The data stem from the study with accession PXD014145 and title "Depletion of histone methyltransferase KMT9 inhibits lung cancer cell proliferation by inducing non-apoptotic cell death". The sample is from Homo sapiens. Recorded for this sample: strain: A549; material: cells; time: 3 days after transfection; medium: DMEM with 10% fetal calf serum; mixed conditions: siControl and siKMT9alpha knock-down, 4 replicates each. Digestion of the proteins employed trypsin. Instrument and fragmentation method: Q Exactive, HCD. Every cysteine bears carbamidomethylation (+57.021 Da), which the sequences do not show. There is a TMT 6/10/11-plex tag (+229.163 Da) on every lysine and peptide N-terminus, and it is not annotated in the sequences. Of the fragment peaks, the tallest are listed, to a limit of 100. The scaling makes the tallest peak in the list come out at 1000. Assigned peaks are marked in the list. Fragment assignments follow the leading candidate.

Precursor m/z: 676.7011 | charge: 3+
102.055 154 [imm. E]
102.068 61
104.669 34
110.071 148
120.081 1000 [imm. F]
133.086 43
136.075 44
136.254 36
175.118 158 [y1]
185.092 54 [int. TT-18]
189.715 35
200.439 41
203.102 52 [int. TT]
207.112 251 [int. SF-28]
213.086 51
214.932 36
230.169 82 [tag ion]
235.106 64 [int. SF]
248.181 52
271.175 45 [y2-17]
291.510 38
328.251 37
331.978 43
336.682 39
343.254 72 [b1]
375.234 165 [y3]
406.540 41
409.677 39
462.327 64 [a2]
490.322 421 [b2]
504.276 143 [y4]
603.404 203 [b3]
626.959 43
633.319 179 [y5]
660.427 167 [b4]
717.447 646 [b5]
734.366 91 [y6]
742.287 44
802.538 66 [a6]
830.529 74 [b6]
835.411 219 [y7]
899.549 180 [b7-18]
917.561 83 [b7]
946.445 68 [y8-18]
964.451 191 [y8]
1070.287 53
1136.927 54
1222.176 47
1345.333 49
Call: LFIGGLSFETTEESLR - almost certain
Precursor error: +1.8 ppm
Cleavages seen: 14 of 15
Source protein: Heterogeneous nuclear ribonucleoproteins A2/B1 (HNRNPA2B1, P22626)
Location: 23-38
Organism: Homo sapiens
Order taken from the database: S14-L15